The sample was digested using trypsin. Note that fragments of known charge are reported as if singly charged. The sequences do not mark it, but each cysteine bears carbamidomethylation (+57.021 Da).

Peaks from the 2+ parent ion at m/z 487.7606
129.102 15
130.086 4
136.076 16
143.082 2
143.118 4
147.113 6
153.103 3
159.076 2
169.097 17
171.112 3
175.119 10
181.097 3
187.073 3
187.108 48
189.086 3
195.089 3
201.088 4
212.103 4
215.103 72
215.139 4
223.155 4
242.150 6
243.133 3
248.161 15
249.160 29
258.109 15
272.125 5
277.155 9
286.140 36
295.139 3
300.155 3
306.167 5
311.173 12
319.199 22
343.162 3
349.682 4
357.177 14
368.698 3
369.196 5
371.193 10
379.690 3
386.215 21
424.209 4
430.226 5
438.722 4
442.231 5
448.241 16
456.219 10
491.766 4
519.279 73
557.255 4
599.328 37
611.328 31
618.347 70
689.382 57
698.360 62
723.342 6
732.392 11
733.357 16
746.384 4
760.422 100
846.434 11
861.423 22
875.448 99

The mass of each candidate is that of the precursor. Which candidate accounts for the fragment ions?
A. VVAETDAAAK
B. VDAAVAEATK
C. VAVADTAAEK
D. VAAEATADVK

Which one? B, VDAAVAEATK. The b and y ions that match come to 2 for A, 12 for B, 4 for C and 6 for D.

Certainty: 0.99
Annotation: 129.102 y1-H2O | 130.086 y1-NH3 | 143.082 internal AA | 143.118 internal AV-CO | 147.113 y1 | 159.076 internal DA-CO | 171.112 internal AV | 187.073 internal DA | 187.108 a2 | 201.088 internal AE | 215.103 b2 | 242.150 internal AAV | 248.161 y2 | 258.109 internal DAA | 272.125 internal AEA | 286.140 b3 | 300.155 internal VAE | 319.199 y3 | 357.177 b4 | 371.193 internal AVAE | 430.226 y4-H2O | 448.241 y4 | 519.279 y5 | 618.347 y6 | 689.382 y7 | 760.422 y8 | 875.448 y9